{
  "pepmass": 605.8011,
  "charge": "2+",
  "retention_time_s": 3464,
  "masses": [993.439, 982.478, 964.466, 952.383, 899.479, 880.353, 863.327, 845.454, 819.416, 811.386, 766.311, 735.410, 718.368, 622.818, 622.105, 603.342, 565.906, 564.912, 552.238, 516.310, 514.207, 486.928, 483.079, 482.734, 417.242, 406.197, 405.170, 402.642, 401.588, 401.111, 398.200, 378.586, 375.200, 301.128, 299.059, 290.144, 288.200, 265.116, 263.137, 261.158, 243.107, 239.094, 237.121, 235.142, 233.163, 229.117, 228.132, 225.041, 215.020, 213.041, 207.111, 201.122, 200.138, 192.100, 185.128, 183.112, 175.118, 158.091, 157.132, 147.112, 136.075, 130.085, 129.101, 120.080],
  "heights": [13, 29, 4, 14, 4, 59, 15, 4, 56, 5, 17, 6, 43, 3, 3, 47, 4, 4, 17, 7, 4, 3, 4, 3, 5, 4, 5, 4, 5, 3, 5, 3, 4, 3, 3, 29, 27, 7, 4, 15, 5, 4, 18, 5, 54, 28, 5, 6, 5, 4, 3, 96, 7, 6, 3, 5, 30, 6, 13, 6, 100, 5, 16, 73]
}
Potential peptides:
  DLYTN[+0.9840]SVELR: 0.99
Modified residues: deamidation on N5 | Chemical formula: C52H83N13O20 | Calculated monoisotopic mass: 1209.5877 Da | Intensity explained: 51% | Bond coverage: 8 of 9 | Source protein: Nucleoporin POM152 (POM152, P39685) | Position in protein: 294-303 | Measured neutral mass: 1209.588 Da | Order taken from the database: D1-L2
Labelled peaks: immonium Y (136.075) | y1-NH3 (158.091) | y1 (175.118) | a2 (201.122) | b2 (229.117) | int(YT-CO) (237.121) | int(YT) (265.116) | y2 (288.200) | y3 (417.242) | y8-H2O(2+) (482.734) | y4 (516.310) | y5 (603.342) | y6 (718.368) | y7 (819.416) | y8-H2O (964.466) | y8 (982.478)

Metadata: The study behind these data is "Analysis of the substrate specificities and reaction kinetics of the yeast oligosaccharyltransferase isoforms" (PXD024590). Sample organism: Saccharomyces cerevisiae. Sample conditions: strain: BY4742 derivative; material: purified oligosaccharyltransferase complex; genotype: OST3 complex only (ost6 deletion, OST3 overexpression, OST4-1D4 tag); extract: tryptic peptides, EndoH deglycosylated. Digestion: trypsin. Tandem mass spectra were obtained on Q Exactive by means of HCD fragmentation.